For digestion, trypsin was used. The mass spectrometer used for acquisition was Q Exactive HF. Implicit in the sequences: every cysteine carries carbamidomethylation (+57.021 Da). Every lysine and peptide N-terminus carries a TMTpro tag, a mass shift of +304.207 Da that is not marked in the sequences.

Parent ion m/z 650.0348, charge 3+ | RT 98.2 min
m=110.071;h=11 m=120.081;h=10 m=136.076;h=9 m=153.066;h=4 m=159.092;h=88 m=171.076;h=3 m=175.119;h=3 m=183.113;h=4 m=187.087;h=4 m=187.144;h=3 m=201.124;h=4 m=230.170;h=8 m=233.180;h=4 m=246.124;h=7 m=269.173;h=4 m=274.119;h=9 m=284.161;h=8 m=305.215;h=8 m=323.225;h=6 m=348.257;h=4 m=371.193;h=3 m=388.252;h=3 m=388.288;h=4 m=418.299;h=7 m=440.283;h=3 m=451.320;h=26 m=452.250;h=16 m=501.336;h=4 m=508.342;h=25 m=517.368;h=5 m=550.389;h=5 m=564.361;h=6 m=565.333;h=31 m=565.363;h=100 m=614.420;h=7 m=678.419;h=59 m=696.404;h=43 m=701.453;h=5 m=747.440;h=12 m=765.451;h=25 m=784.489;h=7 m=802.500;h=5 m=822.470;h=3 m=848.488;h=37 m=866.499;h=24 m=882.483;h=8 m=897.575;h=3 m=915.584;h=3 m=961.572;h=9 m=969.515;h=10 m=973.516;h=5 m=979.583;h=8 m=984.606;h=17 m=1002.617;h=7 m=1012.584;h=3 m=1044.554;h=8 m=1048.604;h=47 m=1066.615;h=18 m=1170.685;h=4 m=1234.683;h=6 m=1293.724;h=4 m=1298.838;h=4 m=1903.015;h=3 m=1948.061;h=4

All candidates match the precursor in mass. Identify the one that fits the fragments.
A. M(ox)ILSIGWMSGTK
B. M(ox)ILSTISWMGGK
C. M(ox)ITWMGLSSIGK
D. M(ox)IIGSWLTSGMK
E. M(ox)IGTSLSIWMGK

It is B, M(ox)ILSTISWMGGK. b and y ions with a match: 5 for A, 13 for B, 4 for C, 5 for D and 4 for E.

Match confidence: 99%
Ions assigned: 565.363: y3 | 159.092: W immonium | 678.419: b3 | 1048.604: b7-H2O | 696.404: y4 | 848.488: b5-H2O | 565.333: b2 | 451.320: y1 | 508.342: y2 | 765.451: b4 | 866.499: b5 | 1066.615: b7 | 452.250: b1 | 747.440: b4-H2O | 969.515: y6 | 274.119: int(SW) | 961.572: b6-H2O | 979.583: b6 | 882.483: y5 | 305.215: cleaved tag | 614.420: b3-CH4SO | 1002.617: b7-CH4SO | 246.124: int(SW-CO) | 1234.683: b8-H2O | 802.500: b5-CH4SO | 701.453: b4-CH4SO | 183.113: int(LS-H2O) | 501.336: b2-CH4SO | 201.124: int(LS) | 915.584: b6-CH4SO